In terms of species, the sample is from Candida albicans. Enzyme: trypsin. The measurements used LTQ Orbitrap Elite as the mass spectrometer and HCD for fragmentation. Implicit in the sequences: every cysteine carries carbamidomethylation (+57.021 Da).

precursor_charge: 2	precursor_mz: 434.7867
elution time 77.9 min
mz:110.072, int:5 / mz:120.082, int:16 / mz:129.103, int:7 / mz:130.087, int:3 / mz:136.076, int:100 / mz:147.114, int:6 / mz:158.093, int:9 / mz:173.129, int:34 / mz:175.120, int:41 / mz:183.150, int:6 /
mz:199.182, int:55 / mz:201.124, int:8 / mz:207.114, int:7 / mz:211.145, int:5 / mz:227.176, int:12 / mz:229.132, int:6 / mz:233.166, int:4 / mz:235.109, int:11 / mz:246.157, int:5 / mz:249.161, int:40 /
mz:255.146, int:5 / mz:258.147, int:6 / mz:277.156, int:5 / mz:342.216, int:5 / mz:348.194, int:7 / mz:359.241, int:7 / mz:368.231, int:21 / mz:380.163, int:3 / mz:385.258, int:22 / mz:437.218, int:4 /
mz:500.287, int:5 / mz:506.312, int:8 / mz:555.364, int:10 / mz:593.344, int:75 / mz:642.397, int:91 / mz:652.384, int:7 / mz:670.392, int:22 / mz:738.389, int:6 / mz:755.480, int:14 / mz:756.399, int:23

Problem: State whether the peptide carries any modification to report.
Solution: No, none.

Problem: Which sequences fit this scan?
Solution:
1. LLSGLPIR	firm

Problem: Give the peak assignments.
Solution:
| m/z | ion |
|---|---|
| 158.09 | y1-NH3 |
| 175.12 | y1 |
| 199.18 | a2 |
| 227.18 | b2 |
| 258.15 | internal-LSG |
| 368.23 | y3-NH3 |
| 385.26 | y3 |
| 555.36 | y5 |
| 642.40 | y6 |
| 755.48 | y7 |

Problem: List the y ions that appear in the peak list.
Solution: y1, y3, y5, y6 and y7.

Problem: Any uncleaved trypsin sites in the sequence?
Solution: No missed cleavages.

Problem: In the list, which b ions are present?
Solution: b2.